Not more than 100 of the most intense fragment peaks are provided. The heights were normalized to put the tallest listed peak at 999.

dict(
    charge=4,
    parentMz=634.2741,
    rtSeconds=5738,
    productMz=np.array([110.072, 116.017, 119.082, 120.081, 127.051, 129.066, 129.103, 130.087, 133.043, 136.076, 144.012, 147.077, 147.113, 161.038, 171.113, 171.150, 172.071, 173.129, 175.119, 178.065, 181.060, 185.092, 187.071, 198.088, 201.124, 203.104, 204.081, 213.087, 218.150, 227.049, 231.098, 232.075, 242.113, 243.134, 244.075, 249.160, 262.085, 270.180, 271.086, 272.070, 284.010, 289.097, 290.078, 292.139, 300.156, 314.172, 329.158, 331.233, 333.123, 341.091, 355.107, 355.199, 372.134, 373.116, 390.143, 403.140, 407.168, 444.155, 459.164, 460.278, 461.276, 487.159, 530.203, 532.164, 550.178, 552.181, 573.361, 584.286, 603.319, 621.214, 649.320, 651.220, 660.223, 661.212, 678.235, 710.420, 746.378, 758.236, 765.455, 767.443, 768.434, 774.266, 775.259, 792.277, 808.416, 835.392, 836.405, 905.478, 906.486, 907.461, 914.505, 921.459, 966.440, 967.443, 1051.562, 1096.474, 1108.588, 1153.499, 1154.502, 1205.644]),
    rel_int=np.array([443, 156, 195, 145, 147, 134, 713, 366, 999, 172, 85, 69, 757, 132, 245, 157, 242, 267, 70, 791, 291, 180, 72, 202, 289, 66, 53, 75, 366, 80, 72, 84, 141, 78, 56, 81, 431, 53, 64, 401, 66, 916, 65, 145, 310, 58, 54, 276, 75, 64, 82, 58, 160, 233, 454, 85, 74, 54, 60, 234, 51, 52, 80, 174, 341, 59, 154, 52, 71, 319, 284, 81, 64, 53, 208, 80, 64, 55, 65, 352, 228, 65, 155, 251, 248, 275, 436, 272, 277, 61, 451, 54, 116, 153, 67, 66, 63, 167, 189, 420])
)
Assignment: C(+57.02)QTC(+57.02)AGNM(+15.99)TEC(+57.02)PGHFGHIELAK
Confidence: high
Modified residues: carbamidomethylation on C1, carbamidomethylation on C4, oxidation on M8 and carbamidomethylation on C11; Monoisotopic mass: 2533.0607 Da; Intensity explained: 59%; Cleavages seen: 17 of 21; Protein's organism: Homo sapiens; Precursor neutral mass: 2533.067 Da
Peak labels: 147.113 (y1), 218.150 (y2), 331.233 (y3), 460.278 (y4), 573.361 (y5), 710.420 (y6), 767.443 (y7), 914.505 (y8), 1051.562 (y9), 1108.588 (y10), 1205.644 (y11), 289.097 (b2), 390.143 (b3), 550.178 (b4), 621.214 (b5), 678.235 (b6), 792.277 (b7), 129.103 (y1-H2O), 130.087 (y1-NH3), 201.124 (y2-NH3), 271.086 (b2-H2O), 272.070 (b2-NH3), 372.134 (b3-H2O), 373.116 (b3-NH3), 532.164 (b4-H2O), 660.223 (b6-H2O), 661.212 (b6-NH3), 774.266 (b7-H2O), 133.043 (a1), 129.066 (int AG), 172.071 (int GN), 203.104 (int TE-CO), 204.081 (int C(+57.02)A-CO), 213.087 (int TE-H2O), 231.098 (int TE), 232.075 (int C(+57.02)A), 243.134 (int IE), 244.075 (int TC(+57.02)-H2O), 262.085 (int TC(+57.02)), 292.139 (int PGH), 314.172 (int ELA), 333.123 (int TC(+57.02)A), 403.140 (int C(+57.02)AGN), 444.155 (int EC(+57.02)PG), 110.072 (Imm-H), 120.081 (Imm-F)

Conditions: Derived from Homo sapiens. Experimental condition: strain: HEK293T; material: cells; method: Q Exactive, data-dependent MS/MS. Digestion enzyme: trypsin. Ions fragmented via HCD.